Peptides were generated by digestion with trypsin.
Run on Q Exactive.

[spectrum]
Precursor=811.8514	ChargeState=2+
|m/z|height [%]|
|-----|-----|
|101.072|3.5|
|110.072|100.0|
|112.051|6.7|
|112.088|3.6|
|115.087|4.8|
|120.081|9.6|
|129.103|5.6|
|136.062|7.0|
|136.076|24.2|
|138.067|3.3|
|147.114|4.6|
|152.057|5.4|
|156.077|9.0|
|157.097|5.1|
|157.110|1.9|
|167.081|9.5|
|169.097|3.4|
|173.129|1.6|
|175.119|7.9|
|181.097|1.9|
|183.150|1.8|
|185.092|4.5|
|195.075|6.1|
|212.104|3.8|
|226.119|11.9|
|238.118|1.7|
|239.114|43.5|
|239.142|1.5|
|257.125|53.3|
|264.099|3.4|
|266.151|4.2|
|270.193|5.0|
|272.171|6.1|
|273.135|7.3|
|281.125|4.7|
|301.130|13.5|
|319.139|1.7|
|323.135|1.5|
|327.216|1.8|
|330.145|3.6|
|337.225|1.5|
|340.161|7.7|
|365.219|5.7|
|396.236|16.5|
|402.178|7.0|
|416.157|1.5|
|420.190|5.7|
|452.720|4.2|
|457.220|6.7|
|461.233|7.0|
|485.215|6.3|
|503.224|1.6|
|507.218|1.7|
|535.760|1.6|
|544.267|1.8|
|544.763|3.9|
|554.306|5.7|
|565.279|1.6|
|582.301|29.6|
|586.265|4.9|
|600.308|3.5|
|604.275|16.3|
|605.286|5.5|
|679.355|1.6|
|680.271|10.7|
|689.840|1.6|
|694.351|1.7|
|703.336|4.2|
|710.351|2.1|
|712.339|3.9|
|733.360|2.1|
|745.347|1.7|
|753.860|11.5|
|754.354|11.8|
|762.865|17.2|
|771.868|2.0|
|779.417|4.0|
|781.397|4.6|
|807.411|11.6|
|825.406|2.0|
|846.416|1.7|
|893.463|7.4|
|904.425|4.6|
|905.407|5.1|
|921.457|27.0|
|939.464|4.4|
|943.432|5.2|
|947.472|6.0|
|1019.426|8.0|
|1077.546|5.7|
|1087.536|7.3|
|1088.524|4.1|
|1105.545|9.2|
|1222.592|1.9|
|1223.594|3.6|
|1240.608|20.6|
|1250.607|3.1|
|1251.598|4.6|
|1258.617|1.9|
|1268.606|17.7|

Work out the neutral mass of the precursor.
1621.688 Da, calculated as (m/z − 1.00728) × 2.

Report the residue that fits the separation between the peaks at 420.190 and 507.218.
The gap amounts to 87.028; the matching residue is serine (S) at residue mass 87.032.

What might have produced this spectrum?
RLGS[Phospho]GEPQNPSYHT (99%)

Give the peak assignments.
101.072: imm Q | 110.072: imm H | 112.088: imm R-NH3 | 136.076: imm Y | 157.097: PS-CO internal | 167.081: PS-H2O internal | 185.092: PS internal | 212.104: NP internal | 226.119: PQ internal | 239.114: y2-H2O | 257.125: y2 | 270.193: b2 | 273.135: YH-CO internal | 301.130: YH internal | 327.216: b3 | 340.161: PQN internal | 396.236: b4-H3PO4 | 402.178: y3-H2O | 420.190: y3 | 461.233: b9-H3PO4²⁺ | 485.215: PSYH internal | 507.218: y4 | 582.301: b6-H3PO4 | 586.265: y5-H2O | 604.275: y5 | 679.355: b7-H3PO4 | 680.271: b6 | 703.336: b13-H3PO4²⁺ | 762.865: precursor-H3PO4²⁺ | 807.411: b8-H3PO4 | 921.457: b9-H3PO4 | 943.432: y8 | 1019.426: b9 | 1105.545: b11-H3PO4 | 1268.606: b12-H3PO4